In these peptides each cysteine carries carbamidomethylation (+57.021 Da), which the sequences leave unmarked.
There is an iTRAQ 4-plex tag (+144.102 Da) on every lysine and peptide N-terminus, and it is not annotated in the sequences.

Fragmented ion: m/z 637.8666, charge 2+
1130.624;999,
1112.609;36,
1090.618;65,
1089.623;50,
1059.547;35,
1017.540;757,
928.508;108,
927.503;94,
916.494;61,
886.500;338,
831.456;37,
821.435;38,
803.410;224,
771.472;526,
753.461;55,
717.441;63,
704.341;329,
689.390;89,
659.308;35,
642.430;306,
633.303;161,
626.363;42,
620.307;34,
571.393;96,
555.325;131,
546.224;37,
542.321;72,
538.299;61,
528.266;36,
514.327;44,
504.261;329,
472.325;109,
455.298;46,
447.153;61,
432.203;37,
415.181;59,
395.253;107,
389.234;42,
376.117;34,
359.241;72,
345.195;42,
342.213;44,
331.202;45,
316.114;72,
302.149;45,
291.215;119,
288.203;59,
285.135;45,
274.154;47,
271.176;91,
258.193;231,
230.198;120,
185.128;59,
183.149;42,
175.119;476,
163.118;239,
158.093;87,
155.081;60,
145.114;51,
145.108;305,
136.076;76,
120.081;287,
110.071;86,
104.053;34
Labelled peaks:
ion	m/z
imm M	104.053
intact tag	145.108
y1-NH3	158.093
y1	175.119
internal-LA	185.128
a1	230.198
b1	258.193
y2-NH3	271.176
y2	288.203
internal-DEA	316.114
y3-NH3	342.213
y3	359.241
internal-MDE	376.117
b2	389.234
internal-DEAV	415.181
internal-MDEA	447.153
y4-NH3	455.298
y4	472.325
b3	504.261
y5	571.393
b4	633.303
y6	642.430
b5	704.341
y7-H2O	753.461
y7	771.472
b6	803.410
y8	886.500
b7	916.494
y9	1017.540
First choice: LMDEAVLALR
Confidence: near certain, 99%
Modifications: only the fixed ones
Formula: C53[13C]3H99N14[15N]O16S
Share of listed intensity explained: 60%
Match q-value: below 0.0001
From protein: Stalled ribosome sensor GCN1 (Gcn1, E9PVA8)
Location: 314-323
Species: Mus musculus
Measured neutral mass: 1273.719 Da

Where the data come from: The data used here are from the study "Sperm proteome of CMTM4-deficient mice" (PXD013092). Organism of origin: Mus musculus. Cleaved with trypsin. MS/MS acquired on Q Exactive.